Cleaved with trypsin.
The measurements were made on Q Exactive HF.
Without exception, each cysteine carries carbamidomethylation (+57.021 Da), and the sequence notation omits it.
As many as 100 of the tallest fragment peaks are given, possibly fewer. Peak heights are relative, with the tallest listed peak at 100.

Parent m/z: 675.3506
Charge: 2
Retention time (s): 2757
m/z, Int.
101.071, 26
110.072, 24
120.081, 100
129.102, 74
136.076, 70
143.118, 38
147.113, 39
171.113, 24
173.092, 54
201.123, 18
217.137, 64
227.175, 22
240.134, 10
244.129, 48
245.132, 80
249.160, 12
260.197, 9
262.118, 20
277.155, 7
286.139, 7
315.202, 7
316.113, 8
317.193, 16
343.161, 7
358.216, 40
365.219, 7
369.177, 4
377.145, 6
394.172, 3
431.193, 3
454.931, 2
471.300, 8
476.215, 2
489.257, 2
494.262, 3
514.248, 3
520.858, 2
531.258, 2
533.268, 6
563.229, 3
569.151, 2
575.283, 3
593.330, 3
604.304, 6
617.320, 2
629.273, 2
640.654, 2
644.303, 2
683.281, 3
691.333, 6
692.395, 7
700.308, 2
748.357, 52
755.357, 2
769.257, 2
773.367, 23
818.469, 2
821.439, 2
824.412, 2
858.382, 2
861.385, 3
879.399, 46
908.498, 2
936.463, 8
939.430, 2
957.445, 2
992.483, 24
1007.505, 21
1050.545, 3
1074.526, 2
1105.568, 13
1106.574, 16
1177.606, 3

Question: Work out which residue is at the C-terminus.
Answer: R, arginine.

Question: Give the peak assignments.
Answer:
ion	m/z
a2	217.137
b2	245.132
y3	317.193
b3	358.216
y9-H2O^2	431.193
b4	471.300
y5	533.268
y6	604.304
y7	691.333
y8	748.357
y9-H2O	861.385
y9	879.399
y10	992.483
y11	1105.568
y11 M+1	1106.574

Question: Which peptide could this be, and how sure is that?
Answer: MIILMGSATDAAR, probability 99%

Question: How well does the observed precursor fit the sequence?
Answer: Referenced to the computed m/z of 675.3494, the error is +1.7 ppm.

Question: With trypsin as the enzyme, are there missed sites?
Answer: There are none.

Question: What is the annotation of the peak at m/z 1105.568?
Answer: Peak at m/z 1105.568, assigned y11: the last 11 residues (ILMGSATDAAR), charge 1+.